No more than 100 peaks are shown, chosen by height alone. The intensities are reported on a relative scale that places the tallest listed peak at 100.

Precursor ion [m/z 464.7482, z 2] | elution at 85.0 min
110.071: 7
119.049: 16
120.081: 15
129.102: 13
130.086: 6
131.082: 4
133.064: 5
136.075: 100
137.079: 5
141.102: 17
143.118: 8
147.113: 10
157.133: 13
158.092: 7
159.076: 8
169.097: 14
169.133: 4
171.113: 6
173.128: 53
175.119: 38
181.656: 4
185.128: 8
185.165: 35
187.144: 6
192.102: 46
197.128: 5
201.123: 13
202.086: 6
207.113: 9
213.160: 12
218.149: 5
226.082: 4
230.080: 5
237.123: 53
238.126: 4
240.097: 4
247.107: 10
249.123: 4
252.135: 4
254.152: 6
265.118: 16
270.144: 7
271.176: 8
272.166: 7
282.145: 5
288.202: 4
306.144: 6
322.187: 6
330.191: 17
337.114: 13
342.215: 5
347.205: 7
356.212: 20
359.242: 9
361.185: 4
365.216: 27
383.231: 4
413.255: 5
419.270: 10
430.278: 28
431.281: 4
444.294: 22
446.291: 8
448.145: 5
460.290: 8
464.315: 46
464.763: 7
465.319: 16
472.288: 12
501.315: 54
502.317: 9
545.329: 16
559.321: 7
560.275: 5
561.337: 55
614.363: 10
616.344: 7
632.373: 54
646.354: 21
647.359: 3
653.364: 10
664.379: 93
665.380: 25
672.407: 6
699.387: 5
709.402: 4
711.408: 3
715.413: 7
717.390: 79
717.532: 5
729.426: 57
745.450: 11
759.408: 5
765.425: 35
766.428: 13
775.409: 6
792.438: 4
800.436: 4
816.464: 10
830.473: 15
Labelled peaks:
  136.075 Imm-Y
  137.079 Imm-Y isotope
  158.092 y1-NH3
  175.119 y1
  237.123 a2
  238.126 a2 isotope
  247.107 b2-H2O
  265.118 b2
  271.176 y2-NH3
  288.202 y2
  306.144 int YAA
  342.215 y3-NH3
  359.242 y3
  413.255 y4-NH3
  430.278 y4
  431.281 y4 isotope
  501.315 y5
  502.317 y5 isotope
  664.379 y6
  665.380 y6 isotope
  765.425 y7
  766.428 y7 isotope
Best hit: YTYAAALR, probability 99%
Modifications: none
Theoretical neutral mass: 927.4814 Da
Error: +0.5 ppm
Bond coverage: 7 of 7
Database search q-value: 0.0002
Neutral mass: 927.482 Da
Order not fixed by the main ion series: none

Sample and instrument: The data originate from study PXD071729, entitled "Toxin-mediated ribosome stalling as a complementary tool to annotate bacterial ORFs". The sample was sourced from Mycobacterium tuberculosis H37Rv. The proteins underwent trypsin digestion. Source instrument: Orbitrap Eclipse.